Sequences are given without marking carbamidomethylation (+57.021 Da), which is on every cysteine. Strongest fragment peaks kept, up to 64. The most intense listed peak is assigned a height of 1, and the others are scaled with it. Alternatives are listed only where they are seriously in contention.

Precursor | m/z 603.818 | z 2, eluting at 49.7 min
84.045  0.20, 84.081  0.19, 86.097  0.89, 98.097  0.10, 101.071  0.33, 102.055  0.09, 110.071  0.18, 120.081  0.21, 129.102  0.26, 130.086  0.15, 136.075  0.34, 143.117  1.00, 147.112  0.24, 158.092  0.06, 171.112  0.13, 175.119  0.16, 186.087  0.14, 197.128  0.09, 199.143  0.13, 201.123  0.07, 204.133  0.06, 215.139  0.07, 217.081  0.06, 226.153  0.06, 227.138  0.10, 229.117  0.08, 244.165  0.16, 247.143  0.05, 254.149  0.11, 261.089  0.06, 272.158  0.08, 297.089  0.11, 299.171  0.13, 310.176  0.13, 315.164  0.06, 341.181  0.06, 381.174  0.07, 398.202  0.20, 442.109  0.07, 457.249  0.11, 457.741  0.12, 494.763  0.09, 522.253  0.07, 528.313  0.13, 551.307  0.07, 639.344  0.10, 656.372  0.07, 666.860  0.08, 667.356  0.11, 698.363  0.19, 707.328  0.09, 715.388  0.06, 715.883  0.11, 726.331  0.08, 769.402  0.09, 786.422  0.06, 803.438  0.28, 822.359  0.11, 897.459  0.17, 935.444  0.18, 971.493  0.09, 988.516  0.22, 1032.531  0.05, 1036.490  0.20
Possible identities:
1. RVPVMDAQYK, probability 0.90
Calculated monoisotopic mass: 1205.6227 Da
Cleavages seen: 4 of 9
Protein match: Nesprin-1 (Syne1, Q6ZWR6)
Peak annotations:
147.112: y1
310.176: y2
698.363: b6
769.402: b7
897.459: b8
129.102: y1-H2O
130.086: y1-NH3
522.253: b9-NH3^2
84.045: immonium Q-NH3
84.081: immonium K-NH3
101.071: immonium Q
136.075: immonium Y

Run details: Sample organism: Mus musculus. The sample: genotype: wild type. The protease here was trypsin. Instrument = Q Exactive Plus; fragmentation = HCD.